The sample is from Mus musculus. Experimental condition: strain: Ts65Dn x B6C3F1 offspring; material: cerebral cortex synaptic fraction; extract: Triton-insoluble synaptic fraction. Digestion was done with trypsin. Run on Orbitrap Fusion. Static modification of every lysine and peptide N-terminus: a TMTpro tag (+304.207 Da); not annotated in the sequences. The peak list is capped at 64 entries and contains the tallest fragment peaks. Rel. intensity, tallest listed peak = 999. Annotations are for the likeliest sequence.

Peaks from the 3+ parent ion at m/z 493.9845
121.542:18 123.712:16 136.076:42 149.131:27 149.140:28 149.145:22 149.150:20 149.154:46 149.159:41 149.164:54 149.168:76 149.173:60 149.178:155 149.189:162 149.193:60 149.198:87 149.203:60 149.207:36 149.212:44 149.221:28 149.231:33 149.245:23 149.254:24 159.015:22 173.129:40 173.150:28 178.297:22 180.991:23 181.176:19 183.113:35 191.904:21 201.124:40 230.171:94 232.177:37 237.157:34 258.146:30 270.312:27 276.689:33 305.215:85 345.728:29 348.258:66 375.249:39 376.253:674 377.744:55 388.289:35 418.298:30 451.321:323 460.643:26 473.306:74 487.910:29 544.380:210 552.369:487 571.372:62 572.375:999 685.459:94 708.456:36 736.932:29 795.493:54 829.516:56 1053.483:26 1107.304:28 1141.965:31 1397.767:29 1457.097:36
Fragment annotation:
* 173.13 = internal-IS-CO
* 183.11 = internal-IS-H2O
* 201.12 = internal-IS
* 258.15 = internal-ISG
* 276.69 = y2++
* 305.22 = intact tag
* 345.73 = y4-H2O++
* 348.26 = a1
* 376.25 = b1
* 451.32 = y1
* 473.31 = b2
* 544.38 = a3
* 552.37 = y2
* 572.38 = b3
* 685.46 = b4
* 708.46 = y4
* 795.49 = y5
* 829.52 = b6
Proposed peptides: {"APVISGVTK": "confident"}
Molecular formula: C55[13C]14H120N12[15N]4O18
Calculated mass: 1478.9318 Da
Matched intensity: 63%
Bonds covered: 8 of 8
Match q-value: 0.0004
Source protein: Tubulin polymerization-promoting protein (Tppp, Q7TQD2)
Residues: 147-155
Taxon: Mus musculus
Precursor neutral mass: 1478.932 Da